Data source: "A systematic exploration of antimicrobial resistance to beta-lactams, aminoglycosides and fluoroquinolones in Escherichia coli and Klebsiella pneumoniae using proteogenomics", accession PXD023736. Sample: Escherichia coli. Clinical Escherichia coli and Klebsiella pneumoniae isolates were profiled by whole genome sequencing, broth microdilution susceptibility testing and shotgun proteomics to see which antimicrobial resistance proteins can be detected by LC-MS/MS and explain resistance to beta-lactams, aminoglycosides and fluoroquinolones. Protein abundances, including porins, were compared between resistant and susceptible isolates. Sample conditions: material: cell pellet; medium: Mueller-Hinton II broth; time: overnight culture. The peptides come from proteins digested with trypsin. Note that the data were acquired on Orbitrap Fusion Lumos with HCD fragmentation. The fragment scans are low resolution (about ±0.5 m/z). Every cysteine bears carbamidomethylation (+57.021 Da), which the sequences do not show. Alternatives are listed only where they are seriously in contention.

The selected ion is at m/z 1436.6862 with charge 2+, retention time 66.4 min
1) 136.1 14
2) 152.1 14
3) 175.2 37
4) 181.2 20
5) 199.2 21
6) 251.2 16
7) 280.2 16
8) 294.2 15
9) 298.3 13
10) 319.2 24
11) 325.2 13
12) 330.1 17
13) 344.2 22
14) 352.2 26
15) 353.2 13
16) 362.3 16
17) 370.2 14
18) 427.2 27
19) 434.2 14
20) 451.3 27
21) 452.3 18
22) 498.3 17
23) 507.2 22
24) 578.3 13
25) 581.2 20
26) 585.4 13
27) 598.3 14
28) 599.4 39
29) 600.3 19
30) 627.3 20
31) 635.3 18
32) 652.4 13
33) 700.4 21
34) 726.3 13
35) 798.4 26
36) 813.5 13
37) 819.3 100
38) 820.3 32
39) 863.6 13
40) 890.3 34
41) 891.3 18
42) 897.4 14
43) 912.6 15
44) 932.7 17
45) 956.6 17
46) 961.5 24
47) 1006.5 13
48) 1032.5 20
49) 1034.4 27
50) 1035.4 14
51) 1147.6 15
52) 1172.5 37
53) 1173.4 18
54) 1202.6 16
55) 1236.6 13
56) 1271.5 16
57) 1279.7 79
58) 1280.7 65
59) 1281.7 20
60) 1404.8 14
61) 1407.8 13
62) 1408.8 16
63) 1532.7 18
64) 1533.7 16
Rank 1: GNPTVEAEVHLEGGFVGM[Oxidation]AAAPSGASTGSR (prob. 99%)
Modified residues: oxidation on M18 | Mass error: +4.2 ppm | Intensity explained: 46% | Bonds covered: 17 of 29 | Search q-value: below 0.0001 | From protein: Enolase (eno, P0A6Q1) | Residues: 17-46 | Measured neutral mass: 2871.358 Da
Matched peaks: {"819.3": "y9", "175.2": "y1", "890.3": "y10", "820.3": "y9 isotope", "1034.4": "b10", "451.3": "b5-H2O", "798.4": "b8", "352.2": "b4-H2O", "319.2": "y3", "961.5": "y11", "507.2": "y5", "1032.5": "y12", "581.2": "b6-NH3", "891.3": "y10 isotope", "635.3": "y7", "956.6": "b19 2+", "1202.6": "y25 2+", "251.2": "b3-H2O", "1147.6": "b11", "370.2": "b4", "1035.4": "b10 isotope", "598.3": "b6", "897.4": "b9", "652.4": "b7-NH3", "1236.6": "y14", "1006.5": "a10", "578.3": "y6", "863.6": "y19 2+"}